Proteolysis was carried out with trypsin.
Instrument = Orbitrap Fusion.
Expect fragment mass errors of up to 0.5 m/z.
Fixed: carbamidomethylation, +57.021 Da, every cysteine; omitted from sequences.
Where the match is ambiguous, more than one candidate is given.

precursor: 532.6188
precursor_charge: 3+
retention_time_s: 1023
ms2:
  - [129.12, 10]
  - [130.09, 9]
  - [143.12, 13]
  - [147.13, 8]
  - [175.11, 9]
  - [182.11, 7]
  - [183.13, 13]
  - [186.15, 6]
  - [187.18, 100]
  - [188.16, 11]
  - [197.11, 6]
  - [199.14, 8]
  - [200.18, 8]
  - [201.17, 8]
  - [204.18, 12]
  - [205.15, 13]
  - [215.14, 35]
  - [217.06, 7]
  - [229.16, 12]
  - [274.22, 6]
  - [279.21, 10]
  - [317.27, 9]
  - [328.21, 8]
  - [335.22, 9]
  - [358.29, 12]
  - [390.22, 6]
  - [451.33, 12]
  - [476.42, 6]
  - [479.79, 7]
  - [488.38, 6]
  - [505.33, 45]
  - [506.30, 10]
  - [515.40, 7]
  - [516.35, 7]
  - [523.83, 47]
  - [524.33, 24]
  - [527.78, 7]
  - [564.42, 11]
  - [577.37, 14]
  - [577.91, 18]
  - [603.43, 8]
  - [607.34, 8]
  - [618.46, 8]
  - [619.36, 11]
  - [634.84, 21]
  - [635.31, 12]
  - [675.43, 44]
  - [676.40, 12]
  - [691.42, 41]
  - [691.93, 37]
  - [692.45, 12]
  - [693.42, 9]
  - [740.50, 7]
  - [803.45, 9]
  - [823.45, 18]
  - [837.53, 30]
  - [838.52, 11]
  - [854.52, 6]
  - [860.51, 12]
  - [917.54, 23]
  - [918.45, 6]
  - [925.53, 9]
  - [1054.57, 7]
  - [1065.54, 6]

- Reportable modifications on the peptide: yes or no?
  No, nothing to report.

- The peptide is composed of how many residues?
  Length: 15 residues.

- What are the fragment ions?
    187.18 a2
  691.42 y13^2+
  215.14 b2
  524.33 b5-H2O
  634.84 y12^2+
  577.37 y11^2+
  204.18 y2
  129.12 y1-H2O
  317.27 y3
  925.53 y9
  147.13 y1
  603.43 y6
  328.21 b3
  1054.57 y10
  527.78 y10^2+
  740.50 y7
  197.11 b2-H2O
  854.52 y8
  488.38 b9-H2O^2+
  186.15 y2-H2O

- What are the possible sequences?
  TIIDVEANHSAQLGK, 99%

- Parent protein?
  Pyruvate flavodoxin/ferredoxin oxidoreductase domain protein (Nmar_0413, A9A5B0), residues 573 to 587.